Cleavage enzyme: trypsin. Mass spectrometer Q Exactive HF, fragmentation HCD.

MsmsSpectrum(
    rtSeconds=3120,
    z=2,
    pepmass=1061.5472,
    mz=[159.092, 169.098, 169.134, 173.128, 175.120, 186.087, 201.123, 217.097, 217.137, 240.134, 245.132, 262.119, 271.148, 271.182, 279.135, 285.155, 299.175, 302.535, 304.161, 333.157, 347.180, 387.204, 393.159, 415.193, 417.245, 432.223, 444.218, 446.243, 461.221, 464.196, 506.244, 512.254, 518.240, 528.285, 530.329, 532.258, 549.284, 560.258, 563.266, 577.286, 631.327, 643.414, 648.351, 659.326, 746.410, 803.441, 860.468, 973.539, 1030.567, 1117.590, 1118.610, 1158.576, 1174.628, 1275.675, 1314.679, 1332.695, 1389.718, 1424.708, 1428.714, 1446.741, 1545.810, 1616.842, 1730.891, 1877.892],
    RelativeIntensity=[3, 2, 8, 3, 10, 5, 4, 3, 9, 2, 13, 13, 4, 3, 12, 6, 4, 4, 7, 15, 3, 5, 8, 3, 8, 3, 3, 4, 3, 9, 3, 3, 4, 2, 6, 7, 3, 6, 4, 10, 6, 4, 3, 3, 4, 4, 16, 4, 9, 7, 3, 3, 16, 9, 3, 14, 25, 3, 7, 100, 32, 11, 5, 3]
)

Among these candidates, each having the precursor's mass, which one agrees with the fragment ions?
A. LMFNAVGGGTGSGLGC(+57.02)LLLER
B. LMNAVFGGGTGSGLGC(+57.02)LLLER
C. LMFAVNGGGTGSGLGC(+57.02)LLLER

A, sequence LMFNAVGGGTGSGLGC(+57.02)LLLER. Count of matched b and y ions: 19 for A, 16 for B and 17 for C.

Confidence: 0.99
Ions assigned: y1 175.120; internal NA 186.087; a2 217.137; b2 245.132; internal FN 262.119; internal NAV 285.155; y2 304.161; internal FNA 333.157; internal C(+57.02)LL 387.204; internal MFN 393.159; y3 417.245; internal FNAV 432.223; internal MFNA 464.196; b4 506.244; y4 530.329; a5 549.284; b5-NH3 560.258; b5 577.286; y5 643.414; b6-NH3 659.326; y6 803.441; y7 860.468; y9 1030.567; y11 1174.628; y12 1275.675; y13-H2O 1314.679; y13 1332.695; y14 1389.718; y15-H2O 1428.714; y15 1446.741; y16 1545.810; y17 1616.842; y18 1730.891